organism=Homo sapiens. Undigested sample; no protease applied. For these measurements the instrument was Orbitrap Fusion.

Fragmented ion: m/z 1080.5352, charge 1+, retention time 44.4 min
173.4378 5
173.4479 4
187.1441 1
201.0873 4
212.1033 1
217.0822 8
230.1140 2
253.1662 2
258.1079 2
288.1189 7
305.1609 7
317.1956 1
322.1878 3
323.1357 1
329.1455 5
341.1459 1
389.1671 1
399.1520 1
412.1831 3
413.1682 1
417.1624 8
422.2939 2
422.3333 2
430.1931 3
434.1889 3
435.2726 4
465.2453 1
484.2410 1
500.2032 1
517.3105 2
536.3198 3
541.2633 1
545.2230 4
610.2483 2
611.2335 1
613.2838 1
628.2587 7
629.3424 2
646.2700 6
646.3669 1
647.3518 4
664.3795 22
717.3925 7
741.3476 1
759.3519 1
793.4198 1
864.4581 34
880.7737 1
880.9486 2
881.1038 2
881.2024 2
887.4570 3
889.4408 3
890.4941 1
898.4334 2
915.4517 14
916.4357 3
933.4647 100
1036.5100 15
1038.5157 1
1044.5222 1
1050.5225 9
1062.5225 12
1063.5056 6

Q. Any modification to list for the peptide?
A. Negative.

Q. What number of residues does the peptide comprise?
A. The peptide is 9 residues long.

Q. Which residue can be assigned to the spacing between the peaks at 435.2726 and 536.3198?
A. Taking the difference yields 101.0472, in agreement with threonine (T), residue mass 101.0477.

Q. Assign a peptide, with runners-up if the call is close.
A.
1. SEAEQTLRF [99%]

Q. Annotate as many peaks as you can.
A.
ion	m/z
internal-EA	201.09
internal-QT-H2O	212.10
b2	217.08
internal-QT	230.11
internal-EQ	258.11
b3	288.12
y2	322.19
internal-AEQ	329.15
a4	389.17
b4-H2O	399.15
b4	417.16
internal-AEQT	430.19
y3	435.27
y4	536.32
b5	545.22
b6-H2O	628.26
b6	646.27
y5-H2O	646.37
y5-NH3	647.35
y5	664.38
b7-H2O	741.35
b7	759.35
y6	793.42
y7	864.46
a8	887.46
b8-NH3	898.43
b8	915.45
parent-H2O	1062.52
parent-NH3	1063.51

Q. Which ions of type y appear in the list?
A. y2, y3, y4, y5, y6 and y7.

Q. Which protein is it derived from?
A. Microtubule-actin cross-linking factor 1, isoforms 6/7 (MACF1, O94854), residues 2913 to 2921.